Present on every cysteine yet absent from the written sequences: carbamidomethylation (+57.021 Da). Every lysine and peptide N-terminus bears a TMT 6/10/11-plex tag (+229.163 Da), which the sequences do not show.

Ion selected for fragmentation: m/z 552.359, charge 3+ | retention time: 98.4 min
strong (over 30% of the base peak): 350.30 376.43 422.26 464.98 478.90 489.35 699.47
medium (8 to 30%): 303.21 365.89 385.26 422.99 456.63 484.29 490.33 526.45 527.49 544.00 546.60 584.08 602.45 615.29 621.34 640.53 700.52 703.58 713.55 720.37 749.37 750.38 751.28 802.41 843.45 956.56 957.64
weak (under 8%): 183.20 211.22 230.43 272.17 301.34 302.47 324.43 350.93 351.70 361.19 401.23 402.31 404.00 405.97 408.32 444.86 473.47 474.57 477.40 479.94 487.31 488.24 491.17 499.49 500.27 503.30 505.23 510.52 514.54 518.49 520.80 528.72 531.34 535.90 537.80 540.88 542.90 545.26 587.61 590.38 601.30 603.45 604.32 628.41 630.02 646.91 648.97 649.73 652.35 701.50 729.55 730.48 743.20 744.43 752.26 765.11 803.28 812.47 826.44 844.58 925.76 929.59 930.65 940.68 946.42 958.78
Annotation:
- y1, 376.43
- y2, 489.35
- y3, 602.45
- y4, 699.47
- y4++, 350.30
- y6, 925.76
- b2, 487.31
- b3, 601.30
- b4, 730.48
- b4++, 365.89
- b5, 843.45
- b5++, 422.26
- b6, 956.56
- b6++, 478.90
- b7++, 527.49
- b8++, 584.08
- b9++, 640.53
- a1, 303.21
- parent-H2O+++, 546.60
- y3 isotope, 603.45
- y4 isotope, 700.52
- b5 isotope, 844.58
- b6 isotope, 957.64
Peptide candidates:
1) TRNELIPLLK: 0.99
PTMs: only the fixed ones; Molecular formula: C70[13C]8H137N17[15N]2O19; Calculated mass: 1654.0547 Da; Share of listed intensity explained: 53%; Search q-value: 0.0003; Protein match: Serine/threonine-protein phosphatase 2A 65 kDa regulatory subunit A beta (PAPYR_3835, A0ABQ8ULQ0); Residues: 54-63; Residues the ladder does not order: T1-R2

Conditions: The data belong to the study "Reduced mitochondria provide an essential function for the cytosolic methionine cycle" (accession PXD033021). Origin (species): Paratrimastix pyriformis. Conditions of this sample: material: cells; tmt channels: differential centrifugation subcellular fractions (LOPIT). Digestion: trypsin. How were the spectra acquired? On Orbitrap Fusion, using CID. Low-resolution MS/MS; allow 0.5 m/z on fragment masses.